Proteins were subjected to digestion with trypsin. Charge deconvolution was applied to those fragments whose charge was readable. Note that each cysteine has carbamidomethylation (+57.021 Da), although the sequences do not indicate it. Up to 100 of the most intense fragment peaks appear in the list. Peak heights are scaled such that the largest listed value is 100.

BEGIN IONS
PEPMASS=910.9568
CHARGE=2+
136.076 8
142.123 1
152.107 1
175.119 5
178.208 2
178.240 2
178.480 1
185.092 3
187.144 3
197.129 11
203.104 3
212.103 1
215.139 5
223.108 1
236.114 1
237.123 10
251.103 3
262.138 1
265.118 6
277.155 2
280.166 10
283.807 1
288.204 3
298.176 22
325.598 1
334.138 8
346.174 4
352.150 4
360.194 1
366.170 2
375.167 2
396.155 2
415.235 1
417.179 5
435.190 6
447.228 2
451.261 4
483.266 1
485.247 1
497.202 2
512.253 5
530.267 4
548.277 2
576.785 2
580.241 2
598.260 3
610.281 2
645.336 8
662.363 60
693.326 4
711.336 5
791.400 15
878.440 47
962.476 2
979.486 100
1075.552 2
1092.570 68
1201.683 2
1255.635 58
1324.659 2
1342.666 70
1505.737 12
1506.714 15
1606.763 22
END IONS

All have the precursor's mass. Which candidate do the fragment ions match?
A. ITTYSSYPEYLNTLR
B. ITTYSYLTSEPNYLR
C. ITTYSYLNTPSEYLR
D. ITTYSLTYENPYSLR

It's B: ITTYSYLTSEPNYLR.

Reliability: 99%
Fragment annotation:
imm. Y: 136.076
y1: 175.119
int. TT-H2O: 185.092
a2: 187.144
b2-H2O: 197.129
int. TT: 203.104
int. PN: 212.103
b2: 215.139
int. YS-CO: 223.108
int. TY-CO: 237.123
int. YS: 251.103
int. TY: 265.118
int. YL: 277.155
y2: 288.204
b3-H2O: 298.176
int. TYS-H2O: 334.138
int. TYS: 352.150
int. TTY: 366.170
int. PNY: 375.167
y3: 451.261
b5-H2O: 548.277
y5-NH3: 645.336
y5: 662.363
b6-H2O: 711.336
y6: 791.400
y7: 878.440
y8: 979.486
y9-NH3: 1075.552
y9: 1092.570
y10: 1255.635
y11-H2O: 1324.659
y11: 1342.666
y12: 1505.737
y13: 1606.763